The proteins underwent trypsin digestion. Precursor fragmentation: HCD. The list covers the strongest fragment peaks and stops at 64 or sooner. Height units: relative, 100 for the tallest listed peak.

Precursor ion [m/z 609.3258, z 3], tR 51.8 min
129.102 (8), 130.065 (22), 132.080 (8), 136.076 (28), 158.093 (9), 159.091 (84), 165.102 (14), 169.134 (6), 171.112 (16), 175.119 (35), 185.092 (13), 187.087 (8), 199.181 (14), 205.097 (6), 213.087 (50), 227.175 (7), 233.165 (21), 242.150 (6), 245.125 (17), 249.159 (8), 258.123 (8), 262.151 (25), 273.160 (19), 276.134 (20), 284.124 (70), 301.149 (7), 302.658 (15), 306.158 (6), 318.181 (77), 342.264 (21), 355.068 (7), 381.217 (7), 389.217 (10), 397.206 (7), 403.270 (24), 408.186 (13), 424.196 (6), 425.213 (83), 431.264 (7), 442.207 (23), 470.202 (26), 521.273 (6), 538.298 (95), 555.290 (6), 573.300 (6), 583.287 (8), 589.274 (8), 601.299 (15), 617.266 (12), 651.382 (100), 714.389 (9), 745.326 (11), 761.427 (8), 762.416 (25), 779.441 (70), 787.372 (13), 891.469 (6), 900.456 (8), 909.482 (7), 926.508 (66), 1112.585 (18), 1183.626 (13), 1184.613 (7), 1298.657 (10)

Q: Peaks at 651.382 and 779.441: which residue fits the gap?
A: Gap 128.059: glutamine (Q), residue mass 128.059.

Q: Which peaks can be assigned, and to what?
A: 175.119 y1+ | 262.151 y2+ | 425.213 y3+ | 538.298 y4+ | 651.382 y5+ | 779.441 y6+ | 926.508 y7+ | 1112.585 y8+ | 1183.626 y9+ | 1298.657 y10+ | 171.112 b2+ | 318.181 b3+ | 431.264 b4+ | 900.456 b8+ | 158.093 y1-NH3+ | 245.125 y2-NH3+ | 408.186 y3-NH3+ | 521.273 y4-NH3+ | 761.427 y6-H2O+ | 762.416 y6-NH3+ | 381.217 y6-H2O++ | 909.482 y7-NH3+ | 403.270 a4+ | 185.092 PD-CO internal | 199.181 LL-CO internal | 205.097 GF internal | 213.087 PD internal | 227.175 LL internal | 242.150 QL internal | 258.123 AW internal | 276.134 FQ internal | 284.124 PDA internal | 389.217 FQL internal | 397.206 IPDA internal | 470.202 PDAW internal | 745.326 PDAWFQ internal | 136.076 imm Y | 159.091 imm W

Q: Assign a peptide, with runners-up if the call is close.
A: LGFIPDAWFQLLYSR (99%)

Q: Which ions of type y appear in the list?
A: y1, y2, y3, y4, y5, y6, y7, y8, y9 and y10.

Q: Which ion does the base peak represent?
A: The ion y5+ accounts for m/z 651.382: the last 5 residues (LLYSR), charge 1+.

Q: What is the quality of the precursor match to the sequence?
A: Theoretical m/z = 609.3260, thus error = -0.4 ppm.